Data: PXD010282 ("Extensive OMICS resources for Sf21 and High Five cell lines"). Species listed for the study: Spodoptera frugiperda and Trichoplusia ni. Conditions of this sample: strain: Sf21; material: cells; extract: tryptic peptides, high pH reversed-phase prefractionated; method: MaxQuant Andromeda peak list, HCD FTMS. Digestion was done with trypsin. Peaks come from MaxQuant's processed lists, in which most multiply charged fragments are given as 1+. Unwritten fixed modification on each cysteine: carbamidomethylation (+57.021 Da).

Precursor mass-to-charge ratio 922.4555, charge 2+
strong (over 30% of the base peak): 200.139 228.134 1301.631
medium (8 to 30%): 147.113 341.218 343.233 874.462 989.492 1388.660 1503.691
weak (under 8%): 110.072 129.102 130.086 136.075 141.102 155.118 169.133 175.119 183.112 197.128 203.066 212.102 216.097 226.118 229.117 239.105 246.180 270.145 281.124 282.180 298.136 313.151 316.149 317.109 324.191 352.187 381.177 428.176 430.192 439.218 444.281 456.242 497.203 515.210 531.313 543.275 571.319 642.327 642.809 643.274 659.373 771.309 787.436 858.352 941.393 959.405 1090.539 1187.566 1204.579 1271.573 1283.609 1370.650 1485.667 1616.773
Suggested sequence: NIIDSPNTDSQQSTPVK [99%]
Modified residues: none
Elemental formula: C76H126N22O31
Monoisotopic mass: 1842.8959 Da
Precursor mass error: +0.3 ppm
Intensity explained: 86%
Backbone bonds with an ion: 15 of 16
Stretches of unproven order: N1-I2
Ion assignments: 200.139 (a2), 228.134 (b2), 1301.631 (y12), 343.233 (y3), 1503.691 (y14), 1388.660 (y13), 341.218 (b3), 874.462 (y8), 147.113 (y1), 989.492 (y9), 1090.539 (y10), 316.149 (int(IDS)), 1616.773 (y15), 531.313 (y5), 444.281 (y4), 1204.579 (y11), 1370.650 (y13-H2O), 212.102 (int(PN)), 428.176 (int(PNTD)), 1283.609 (y12-H2O), 229.117 (int(ID)), 129.102 (y1-H2O), 1485.667 (y14-H2O), 659.373 (y6), 130.086 (y1-NH3), 169.133 (int(PV-CO)), 203.066 (int(DS)), 197.128 (int(PV)), 456.242 (b4), 642.809 (y12-NH3(2+)), 515.210 (int(PNTDS)), 313.151 (int(PNT)), 787.436 (y7), 324.191 (b3-NH3), 439.218 (b4-NH3), 216.097 (int(NT)), 246.180 (y2), 543.275 (b5)